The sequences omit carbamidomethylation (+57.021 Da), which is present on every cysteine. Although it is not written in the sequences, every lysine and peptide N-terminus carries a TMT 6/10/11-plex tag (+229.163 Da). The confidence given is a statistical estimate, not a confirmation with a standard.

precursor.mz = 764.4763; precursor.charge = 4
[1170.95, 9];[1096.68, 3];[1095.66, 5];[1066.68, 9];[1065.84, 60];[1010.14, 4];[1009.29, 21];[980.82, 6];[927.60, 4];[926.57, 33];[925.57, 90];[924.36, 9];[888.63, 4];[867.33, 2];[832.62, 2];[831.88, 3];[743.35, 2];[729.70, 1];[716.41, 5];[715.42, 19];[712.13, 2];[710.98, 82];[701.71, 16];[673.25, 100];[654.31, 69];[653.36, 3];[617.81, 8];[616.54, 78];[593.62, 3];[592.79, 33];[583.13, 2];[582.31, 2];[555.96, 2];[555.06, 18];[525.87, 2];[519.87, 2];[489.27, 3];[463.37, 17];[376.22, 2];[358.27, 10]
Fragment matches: [(925.57, "y6"), (1065.84, "b17++"), (926.57, "y6 13C"), (1009.29, "b16++"), (715.42, "y4"), (463.37, "y6++"), (358.27, "y1-H2O or y4++"), (924.36, "b14++"), (1170.95, "b19++"), (980.82, "b15++"), (1095.66, "y8"), (716.41, "y4 13C"), (888.63, "b13++"), (831.88, "b12++"), (489.27, "y2"), (653.36, "b11++"), (1096.68, "y8 13C"), (376.22, "y1")]
Possible identities:
1) ATGYPLAFIAAKIALGIPLPEIK	0.90
Explained intensity: 40% | Backbone bonds with an ion: 10 of 22 | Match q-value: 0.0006 | Measured neutral mass: 3053.876 Da

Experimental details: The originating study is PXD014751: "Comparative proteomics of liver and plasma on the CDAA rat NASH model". Species sampled: Rattus norvegicus. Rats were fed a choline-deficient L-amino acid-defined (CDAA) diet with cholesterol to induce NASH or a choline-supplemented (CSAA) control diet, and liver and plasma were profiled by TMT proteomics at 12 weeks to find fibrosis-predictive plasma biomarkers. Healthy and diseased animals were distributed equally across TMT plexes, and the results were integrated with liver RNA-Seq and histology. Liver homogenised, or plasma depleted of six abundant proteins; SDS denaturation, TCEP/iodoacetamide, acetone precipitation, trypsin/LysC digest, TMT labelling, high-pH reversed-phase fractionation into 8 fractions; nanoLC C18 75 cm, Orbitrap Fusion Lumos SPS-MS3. Conditions of this sample: strain: Han Wistar (RjHan:WI); time: 12 weeks on diet; diet: CDAA and CSAA animals mixed in one TMT plex. The protease here was trypsin. Instrument: Orbitrap Fusion Lumos, CID. Fragment masses are of low resolution, good to about 0.5 m/z.